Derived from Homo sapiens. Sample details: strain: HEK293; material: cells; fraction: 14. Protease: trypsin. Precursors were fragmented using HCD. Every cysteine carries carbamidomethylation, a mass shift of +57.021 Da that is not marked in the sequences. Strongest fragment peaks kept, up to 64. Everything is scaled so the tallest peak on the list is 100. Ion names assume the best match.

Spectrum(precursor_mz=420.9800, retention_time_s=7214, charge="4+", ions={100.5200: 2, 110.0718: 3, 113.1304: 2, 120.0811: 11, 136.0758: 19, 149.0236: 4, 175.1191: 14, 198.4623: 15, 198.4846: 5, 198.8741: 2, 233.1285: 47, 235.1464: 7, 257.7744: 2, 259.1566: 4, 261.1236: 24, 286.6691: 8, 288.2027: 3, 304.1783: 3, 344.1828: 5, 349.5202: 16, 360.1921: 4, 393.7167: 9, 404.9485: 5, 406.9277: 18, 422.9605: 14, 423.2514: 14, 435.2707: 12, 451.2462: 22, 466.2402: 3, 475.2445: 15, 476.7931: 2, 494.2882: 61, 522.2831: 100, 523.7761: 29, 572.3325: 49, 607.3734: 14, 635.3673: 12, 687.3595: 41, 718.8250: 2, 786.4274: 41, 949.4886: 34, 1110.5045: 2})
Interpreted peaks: 110.0718 [imm. H], 120.0811 [imm. F], 136.0758 [imm. Y], 175.1191 [y1+], 233.1285 [int. PY-CO], 261.1236 [int. PY], 286.6691 [y4++], 288.2027 [y2+], 304.1783 [b2+], 344.1828 [y5++], 349.5202 [y8+++], 360.1921 [int. PYV], 393.7167 [y6++], 423.2514 [a3+], 435.2707 [y3+], 451.2462 [b3+], 466.2402 [y7-H2O++], 475.2445 [y7++], 494.2882 [a4+], 522.2831 [b4+], 523.7761 [y8++], 572.3325 [y4+], 607.3734 [a5+], 635.3673 [b5+], 687.3595 [y5+], 786.4274 [y6+], 949.4886 [y7+]
Suggested sequence: RFFALPYVDHFLR
Confidence in the match: 90%
Formula: C83H117N21O17
Explained intensity: 88%
Protein's organism: Homo sapiens
Neutral mass: 1679.891 Da
Order not shown by the fragments: R1-F2